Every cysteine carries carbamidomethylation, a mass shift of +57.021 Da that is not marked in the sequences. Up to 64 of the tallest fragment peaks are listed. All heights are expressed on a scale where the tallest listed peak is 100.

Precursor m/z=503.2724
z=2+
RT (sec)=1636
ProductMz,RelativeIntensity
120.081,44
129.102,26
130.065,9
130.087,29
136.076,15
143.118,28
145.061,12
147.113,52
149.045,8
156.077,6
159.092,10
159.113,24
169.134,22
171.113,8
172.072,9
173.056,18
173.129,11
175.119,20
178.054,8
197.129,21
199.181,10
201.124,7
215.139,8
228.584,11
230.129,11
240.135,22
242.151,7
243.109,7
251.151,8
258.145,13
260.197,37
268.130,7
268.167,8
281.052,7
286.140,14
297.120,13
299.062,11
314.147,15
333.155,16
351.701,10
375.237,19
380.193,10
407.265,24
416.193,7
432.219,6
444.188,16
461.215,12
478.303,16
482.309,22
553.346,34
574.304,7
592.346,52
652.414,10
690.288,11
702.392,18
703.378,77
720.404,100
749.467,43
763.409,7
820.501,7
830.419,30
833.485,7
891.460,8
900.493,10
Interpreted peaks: {"147.113": "y1", "260.197": "y2", "407.265": "y3", "478.303": "y4", "592.346": "y5", "720.404": "y6", "833.485": "y7", "173.056": "b2", "286.140": "b3", "129.102": "y1-H2O", "130.087": "y1-NH3", "703.378": "y6-NH3", "268.130": "b3-H2O", "145.061": "a2", "258.145": "a3", "143.118": "internal GI-CO", "171.113": "internal GI", "242.151": "internal IQ", "243.109": "internal QN", "314.147": "internal QNA", "333.155": "internal NAF", "461.215": "internal QNAF", "120.081": "imm F"}
Shortlist:
- DGIQNAFLK: 0.99
Calculated monoisotopic mass: 1004.5291 Da
Error: +1.1 ppm
Explained intensity: 53%
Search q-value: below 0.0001
Neutral mass: 1004.530 Da

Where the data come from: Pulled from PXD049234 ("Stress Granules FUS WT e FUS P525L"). Biological source: Homo sapiens. Protein cleavage by trypsin. Which instrument and fragmentation? Orbitrap Exploris 480 and HCD.